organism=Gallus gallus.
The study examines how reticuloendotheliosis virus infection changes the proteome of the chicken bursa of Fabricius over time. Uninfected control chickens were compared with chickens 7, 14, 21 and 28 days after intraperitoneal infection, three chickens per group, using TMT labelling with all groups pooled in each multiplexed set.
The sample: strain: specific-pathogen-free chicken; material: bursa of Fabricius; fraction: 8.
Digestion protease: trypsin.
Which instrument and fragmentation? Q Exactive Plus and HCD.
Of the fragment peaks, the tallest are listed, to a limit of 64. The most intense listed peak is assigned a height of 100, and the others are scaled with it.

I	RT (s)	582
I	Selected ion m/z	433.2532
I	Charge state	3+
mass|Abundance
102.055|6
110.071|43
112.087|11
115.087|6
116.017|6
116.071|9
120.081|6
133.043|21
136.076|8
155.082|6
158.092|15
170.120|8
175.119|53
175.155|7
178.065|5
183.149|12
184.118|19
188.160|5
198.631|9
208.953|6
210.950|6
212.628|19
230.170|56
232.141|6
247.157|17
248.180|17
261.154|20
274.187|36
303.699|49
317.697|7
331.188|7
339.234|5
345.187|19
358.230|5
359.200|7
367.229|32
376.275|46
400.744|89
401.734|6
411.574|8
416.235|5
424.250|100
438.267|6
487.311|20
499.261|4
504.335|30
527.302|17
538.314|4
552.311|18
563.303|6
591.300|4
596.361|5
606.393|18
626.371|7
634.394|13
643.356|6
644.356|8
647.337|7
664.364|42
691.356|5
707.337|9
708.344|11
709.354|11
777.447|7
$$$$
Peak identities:
y1 +K[+229.1629]: 376.275
y2 +Q: 504.335
y3 +C[+57.0215]: 664.364
y4 +I: 777.447
b1 +[+229.1629]-H: 367.229
b1^2: 184.118
b2 +G: 424.250
b2^2: 212.628
b3^2 +P: 261.154
b4^2 +I: 317.697
y2-NH3: 487.311
y3-NH3: 647.337
a1: 339.234
H immonium: 110.071
C(cam) immonium: 133.043
intact tag: 230.170
Candidate: [+229.1629]-HGPIC[+57.0215]QK[+229.1629], high, 99%
Calculated mass: 1296.7378 Da
Share of listed intensity explained: 44%
Backbone bonds with an ion: 6 of 6
Species: Gallus gallus